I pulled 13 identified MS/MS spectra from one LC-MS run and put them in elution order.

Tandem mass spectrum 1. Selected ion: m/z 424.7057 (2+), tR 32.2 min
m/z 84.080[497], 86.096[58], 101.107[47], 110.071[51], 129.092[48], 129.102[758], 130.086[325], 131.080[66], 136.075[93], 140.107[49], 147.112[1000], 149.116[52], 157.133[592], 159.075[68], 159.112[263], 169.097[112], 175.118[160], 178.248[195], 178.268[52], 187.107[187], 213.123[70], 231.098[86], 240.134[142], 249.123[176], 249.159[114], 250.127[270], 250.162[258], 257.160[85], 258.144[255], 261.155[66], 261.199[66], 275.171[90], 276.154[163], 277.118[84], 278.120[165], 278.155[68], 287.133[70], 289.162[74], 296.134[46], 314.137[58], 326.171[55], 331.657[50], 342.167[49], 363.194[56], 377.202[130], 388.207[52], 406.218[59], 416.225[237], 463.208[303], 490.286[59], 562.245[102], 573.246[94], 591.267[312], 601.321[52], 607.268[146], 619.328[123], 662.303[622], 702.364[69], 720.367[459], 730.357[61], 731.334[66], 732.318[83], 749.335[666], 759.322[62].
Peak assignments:
y1: 175.118
y2: 289.162
y3: 463.208
y4: 591.267
y4++: 296.134
y5: 662.303
y5++: 331.657
y6: 749.335
b2: 187.107
b3: 258.144
b2-H2O: 169.097
b3-H2O: 240.134
a2: 159.112
internal SAQ: 287.133
What it could be:
1. VSAQC[+71.0371]NR, strong, 90%

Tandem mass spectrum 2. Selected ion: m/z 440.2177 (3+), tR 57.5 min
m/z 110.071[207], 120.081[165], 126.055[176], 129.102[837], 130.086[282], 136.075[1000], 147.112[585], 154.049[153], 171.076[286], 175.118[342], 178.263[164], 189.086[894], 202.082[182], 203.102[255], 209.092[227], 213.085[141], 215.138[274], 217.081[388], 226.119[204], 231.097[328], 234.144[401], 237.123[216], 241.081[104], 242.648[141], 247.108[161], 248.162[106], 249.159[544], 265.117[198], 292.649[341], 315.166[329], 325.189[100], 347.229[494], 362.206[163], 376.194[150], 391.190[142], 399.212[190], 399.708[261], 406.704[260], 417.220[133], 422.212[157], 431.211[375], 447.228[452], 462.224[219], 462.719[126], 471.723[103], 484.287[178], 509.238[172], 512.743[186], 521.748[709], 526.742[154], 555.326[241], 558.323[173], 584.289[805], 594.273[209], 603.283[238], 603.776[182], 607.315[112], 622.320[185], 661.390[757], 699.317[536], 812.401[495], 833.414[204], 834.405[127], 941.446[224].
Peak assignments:
y1: 175.118
y3: 376.194
y4: 447.228
y5: 584.289
y5++: 292.649
y6: 699.317
y7: 812.401
y7++: 406.704
y8: 941.446
y9++: 521.748
y10++: 603.283
y8-H2O++: 462.224
y9-H2O++: 512.743
y10-H2O++: 594.273
a2: 249.159
immonium H: 110.071
immonium Y: 136.075
What it could be:
1. IYTELDHANSR, very strong, 99%

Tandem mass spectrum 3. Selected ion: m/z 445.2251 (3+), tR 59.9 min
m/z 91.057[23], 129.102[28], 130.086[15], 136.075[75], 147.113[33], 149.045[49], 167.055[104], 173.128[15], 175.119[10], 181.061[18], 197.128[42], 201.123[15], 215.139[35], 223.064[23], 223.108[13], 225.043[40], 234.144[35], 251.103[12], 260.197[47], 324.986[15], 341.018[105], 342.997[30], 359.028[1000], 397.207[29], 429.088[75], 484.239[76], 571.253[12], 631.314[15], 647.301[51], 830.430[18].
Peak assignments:
y1: 147.113
y2: 260.197
y7: 830.430
y1-H2O: 129.102
y1-NH3: 130.086
What it could be:
1. NM[+15.9949]NKPC[+71.0371]ALDLK, strong, 90%

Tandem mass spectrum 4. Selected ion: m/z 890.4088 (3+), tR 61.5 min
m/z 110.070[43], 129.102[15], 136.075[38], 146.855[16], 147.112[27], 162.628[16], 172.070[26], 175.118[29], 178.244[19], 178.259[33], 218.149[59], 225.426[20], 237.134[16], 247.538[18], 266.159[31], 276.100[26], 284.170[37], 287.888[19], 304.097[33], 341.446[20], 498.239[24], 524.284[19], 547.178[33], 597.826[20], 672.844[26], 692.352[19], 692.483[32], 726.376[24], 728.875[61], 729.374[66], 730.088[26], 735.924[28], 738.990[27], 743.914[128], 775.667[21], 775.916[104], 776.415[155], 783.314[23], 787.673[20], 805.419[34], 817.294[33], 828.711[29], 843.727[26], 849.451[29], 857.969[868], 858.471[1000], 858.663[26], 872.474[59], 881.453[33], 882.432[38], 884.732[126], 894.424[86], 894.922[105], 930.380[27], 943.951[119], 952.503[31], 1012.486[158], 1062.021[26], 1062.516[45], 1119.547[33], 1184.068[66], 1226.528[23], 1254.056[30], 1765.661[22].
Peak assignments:
y1: 175.118
y14++: 728.875
y17++: 894.424
y18++: 943.951
y19++: 1012.486
y20++: 1062.021
b2: 304.097
b4: 547.178
b6: 783.314
a2: 276.100
prec-NH3+++: 884.732
immonium H: 110.070
y14++ isotope: 729.374
y17++ isotope: 894.922
y20++ isotope: 1062.516
What it could be:
1. C[+71.0371]EENVHVSEDVAGSHGSFTNARPR, strong, 90%

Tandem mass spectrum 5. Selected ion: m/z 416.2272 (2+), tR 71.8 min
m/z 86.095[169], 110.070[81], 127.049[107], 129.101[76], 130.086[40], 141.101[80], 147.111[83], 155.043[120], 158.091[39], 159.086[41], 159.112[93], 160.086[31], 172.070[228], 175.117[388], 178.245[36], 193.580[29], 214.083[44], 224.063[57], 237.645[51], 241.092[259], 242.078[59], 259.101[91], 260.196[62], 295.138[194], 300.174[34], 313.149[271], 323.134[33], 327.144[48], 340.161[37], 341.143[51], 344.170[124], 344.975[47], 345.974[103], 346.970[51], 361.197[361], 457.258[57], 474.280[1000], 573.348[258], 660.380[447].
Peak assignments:
y1: 175.117
y2: 361.197
y3: 474.280
y4: 573.348
y5: 660.380
b2: 172.070
b3: 259.101
y1-NH3: 158.091
y2-NH3: 344.170
y3-NH3: 457.258
b2-NH3: 155.043
b3-H2O: 241.092
b3-NH3: 242.078
b4-H2O: 340.161
b4-NH3: 341.143
immonium L/I: 86.095
What it could be:
1. GNSVIWR, very strong, 99%

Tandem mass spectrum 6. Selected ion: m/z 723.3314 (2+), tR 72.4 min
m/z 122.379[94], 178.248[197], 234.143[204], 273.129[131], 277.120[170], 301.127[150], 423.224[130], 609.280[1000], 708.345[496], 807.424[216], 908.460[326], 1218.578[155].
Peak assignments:
y4: 609.280
y5: 708.345
y6: 807.424
y7: 908.460
b2: 277.120
What it could be:
1. FENM[+15.9949]TVVPYC[+71.0371]R, strong, 90%

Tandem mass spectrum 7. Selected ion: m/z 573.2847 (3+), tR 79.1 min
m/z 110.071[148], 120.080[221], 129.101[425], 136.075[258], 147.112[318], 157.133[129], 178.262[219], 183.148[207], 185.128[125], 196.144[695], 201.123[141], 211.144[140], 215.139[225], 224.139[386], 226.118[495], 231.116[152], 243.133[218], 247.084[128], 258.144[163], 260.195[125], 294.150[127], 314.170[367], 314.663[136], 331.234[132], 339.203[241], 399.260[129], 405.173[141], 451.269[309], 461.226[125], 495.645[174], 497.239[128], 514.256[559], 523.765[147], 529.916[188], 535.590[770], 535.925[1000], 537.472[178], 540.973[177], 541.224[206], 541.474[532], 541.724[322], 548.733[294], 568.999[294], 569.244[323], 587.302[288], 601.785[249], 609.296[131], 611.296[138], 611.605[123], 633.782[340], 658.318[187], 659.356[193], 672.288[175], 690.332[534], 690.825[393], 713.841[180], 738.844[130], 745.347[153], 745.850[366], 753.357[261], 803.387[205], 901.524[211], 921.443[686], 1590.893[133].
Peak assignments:
y1: 147.112
y2: 294.150
y5: 672.288
y6++: 405.173
y9++: 548.733
y11++: 633.782
y12++: 690.332
y14+++: 535.590
b2: 211.144
b3: 339.203
y1-H2O: 129.101
y11-CH4SO++: 601.785
y13-H2O++: 745.347
y13-NH3++: 745.850
a2: 183.148
internal GLS: 258.144
immonium H: 110.071
immonium F: 120.080
y14+++ isotope: 535.925
What it could be:
1. LPQLGLSAEHGC[+71.0371]FM[+15.9949]K, strong, 90%

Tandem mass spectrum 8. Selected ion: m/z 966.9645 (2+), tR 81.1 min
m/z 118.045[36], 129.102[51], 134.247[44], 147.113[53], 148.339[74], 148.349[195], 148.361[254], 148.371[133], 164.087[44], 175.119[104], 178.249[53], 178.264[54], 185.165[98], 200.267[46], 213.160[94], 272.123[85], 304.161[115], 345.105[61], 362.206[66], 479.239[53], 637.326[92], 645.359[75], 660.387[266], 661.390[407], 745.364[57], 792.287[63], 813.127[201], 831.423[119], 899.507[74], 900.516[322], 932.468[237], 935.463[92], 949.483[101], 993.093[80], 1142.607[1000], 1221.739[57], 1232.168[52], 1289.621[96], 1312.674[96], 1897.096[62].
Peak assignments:
y1: 175.119
y2: 304.161
y5: 645.359
y7: 831.423
y8: 932.468
y10: 1142.607
b2: 213.160
y12-CH4SO: 1312.674
a2: 185.165
internal NDD: 345.105
What it could be:
1. VINDDSM(+15.99)PITGEVLEER, very strong, 99%

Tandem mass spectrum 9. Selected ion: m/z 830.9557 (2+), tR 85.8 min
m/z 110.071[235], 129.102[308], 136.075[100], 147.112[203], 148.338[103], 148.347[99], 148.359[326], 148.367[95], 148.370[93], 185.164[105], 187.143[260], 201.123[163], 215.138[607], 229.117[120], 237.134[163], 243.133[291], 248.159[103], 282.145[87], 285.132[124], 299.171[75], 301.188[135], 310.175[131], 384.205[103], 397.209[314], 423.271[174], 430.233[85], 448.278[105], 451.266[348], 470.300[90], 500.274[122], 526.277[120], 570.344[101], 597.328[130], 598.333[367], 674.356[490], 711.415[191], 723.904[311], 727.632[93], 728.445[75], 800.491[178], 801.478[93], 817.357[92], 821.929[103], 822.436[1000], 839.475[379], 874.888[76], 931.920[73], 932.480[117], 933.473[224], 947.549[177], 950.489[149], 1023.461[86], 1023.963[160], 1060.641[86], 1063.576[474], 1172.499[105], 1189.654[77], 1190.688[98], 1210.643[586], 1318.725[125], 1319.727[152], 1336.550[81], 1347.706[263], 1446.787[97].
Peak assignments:
y1: 147.112
y2: 310.175
y3: 397.209
y5: 597.328
y7: 822.436
y8: 950.489
y9: 1063.576
y10: 1210.643
y11: 1347.706
y11++: 674.356
y12: 1446.787
b2: 215.138
b4: 451.266
b5: 598.333
b6: 711.415
b7: 839.475
y1-H2O: 129.102
y8-H2O: 932.480
y8-NH3: 933.473
a2: 187.143
a4: 423.271
internal SI: 201.123
internal VH: 237.134
internal HF: 285.132
internal VHF: 384.205
internal HFLQ: 526.277
immonium H: 110.071
immonium Y: 136.075
What it could be:
1. TIVHFLQPQSISYK, very strong, 99%

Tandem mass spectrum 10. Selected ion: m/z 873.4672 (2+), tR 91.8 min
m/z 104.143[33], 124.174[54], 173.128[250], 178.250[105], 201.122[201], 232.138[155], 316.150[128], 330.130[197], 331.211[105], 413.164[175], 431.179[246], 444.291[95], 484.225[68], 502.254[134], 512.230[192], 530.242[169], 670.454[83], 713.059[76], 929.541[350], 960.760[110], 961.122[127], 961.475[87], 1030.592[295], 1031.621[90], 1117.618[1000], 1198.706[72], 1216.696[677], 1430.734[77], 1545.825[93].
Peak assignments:
y2: 232.138
y3: 331.211
y4: 444.291
y6: 670.454
y9: 929.541
y10: 1030.592
y11: 1117.618
y12: 1216.696
y15: 1545.825
b2: 201.122
b3: 316.150
b4: 431.179
b5: 530.242
b4-H2O: 413.164
b5-H2O: 512.230
a2: 173.128
a5: 502.254
internal VDD: 330.130
What it could be:
1. TVDDVVSTGSDIIIVGR, very strong, 99%

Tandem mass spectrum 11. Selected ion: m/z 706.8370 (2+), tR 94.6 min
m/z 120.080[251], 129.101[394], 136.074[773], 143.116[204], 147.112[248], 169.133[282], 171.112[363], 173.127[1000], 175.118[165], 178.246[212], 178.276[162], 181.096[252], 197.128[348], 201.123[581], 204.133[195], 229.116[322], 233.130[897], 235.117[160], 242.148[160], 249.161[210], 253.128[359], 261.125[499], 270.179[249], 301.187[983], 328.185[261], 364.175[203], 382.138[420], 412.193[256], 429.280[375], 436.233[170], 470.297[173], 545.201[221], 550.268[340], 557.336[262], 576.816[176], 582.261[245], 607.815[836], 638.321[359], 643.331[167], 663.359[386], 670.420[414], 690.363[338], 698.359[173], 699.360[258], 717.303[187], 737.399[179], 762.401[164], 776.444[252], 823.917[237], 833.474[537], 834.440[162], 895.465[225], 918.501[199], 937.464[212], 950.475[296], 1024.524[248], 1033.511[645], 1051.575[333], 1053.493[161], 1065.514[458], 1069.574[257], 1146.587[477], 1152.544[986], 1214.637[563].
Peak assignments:
y1: 175.118
y3: 436.233
y4: 550.268
y5: 663.359
y6: 776.444
y7: 950.475
y8: 1065.514
y9: 1152.544
b2: 261.125
b2-CH4SO: 197.128
a2: 233.130
immonium F: 120.080
What it could be:
1. M[+15.9949]LSDC[+71.0371]LLNNFR, strong, 90%

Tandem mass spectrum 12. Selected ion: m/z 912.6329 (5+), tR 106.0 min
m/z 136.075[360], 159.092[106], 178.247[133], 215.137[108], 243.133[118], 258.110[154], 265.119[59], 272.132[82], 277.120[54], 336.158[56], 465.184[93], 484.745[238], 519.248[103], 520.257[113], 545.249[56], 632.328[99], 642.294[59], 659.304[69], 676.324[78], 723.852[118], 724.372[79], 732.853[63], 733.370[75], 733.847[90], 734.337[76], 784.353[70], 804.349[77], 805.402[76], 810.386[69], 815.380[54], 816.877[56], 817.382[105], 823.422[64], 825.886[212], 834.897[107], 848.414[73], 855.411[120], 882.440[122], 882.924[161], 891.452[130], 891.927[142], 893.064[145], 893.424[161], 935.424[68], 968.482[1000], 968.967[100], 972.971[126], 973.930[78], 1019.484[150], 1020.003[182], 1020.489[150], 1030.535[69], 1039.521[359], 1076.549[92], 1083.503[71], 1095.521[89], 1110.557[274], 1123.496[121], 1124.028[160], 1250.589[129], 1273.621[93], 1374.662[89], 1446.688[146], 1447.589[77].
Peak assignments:
y6: 804.349
y10++: 642.294
y14++: 855.411
y16++: 968.967
y17++: 1019.484
y20+++: 810.386
b2: 272.132
b11++: 676.324
b12++: 733.847
b13++: 784.353
b14++: 834.897
b16++: 972.971
b18++: 1123.496
b7-NH3: 817.382
b14-H2O++: 825.886
b15-H2O++: 882.440
b15-NH3++: 882.924
immonium Y: 136.075
immonium W: 159.092
What it could be:
1. RDPQSHLNQFQDTTIYWDYLTLNPESIHQITYM(+15.99)FGDR, strong, 90%
Likely interfering peptide: LEFELTDSLSDITYAAPYQNVGYK (3+), giving b2 243.133, b4 519.248, b5 632.328, y8 968.482, y9 1039.521, y10 1110.557, y11 1273.621, y12 1374.662

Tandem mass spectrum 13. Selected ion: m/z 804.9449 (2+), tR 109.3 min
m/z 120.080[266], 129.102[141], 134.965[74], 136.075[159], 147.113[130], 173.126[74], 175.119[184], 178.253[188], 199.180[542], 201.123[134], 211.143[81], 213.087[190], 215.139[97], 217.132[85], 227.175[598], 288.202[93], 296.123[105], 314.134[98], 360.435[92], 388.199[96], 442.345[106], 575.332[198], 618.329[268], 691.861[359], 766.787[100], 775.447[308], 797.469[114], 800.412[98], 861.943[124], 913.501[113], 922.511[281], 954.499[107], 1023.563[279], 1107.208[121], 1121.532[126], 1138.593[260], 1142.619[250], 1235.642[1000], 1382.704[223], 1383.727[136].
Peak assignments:
y1: 175.119
y2: 288.202
y4: 575.332
y6: 775.447
y7: 922.511
y8: 1023.563
y9: 1138.593
y10: 1235.642
y10++: 618.329
y11: 1382.704
y11++: 691.861
b2: 227.175
a2: 199.180
internal SI-CO: 173.126
internal SI: 201.123
internal PD: 213.087
internal PDT-H2O: 296.123
internal PDT: 314.134
immonium F: 120.080
What it could be:
1. LIFPDTFSIC[+71.0371]LLR, strong, 90%

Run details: The peptides come from proteins digested with trypsin. Fragmentation method: HCD.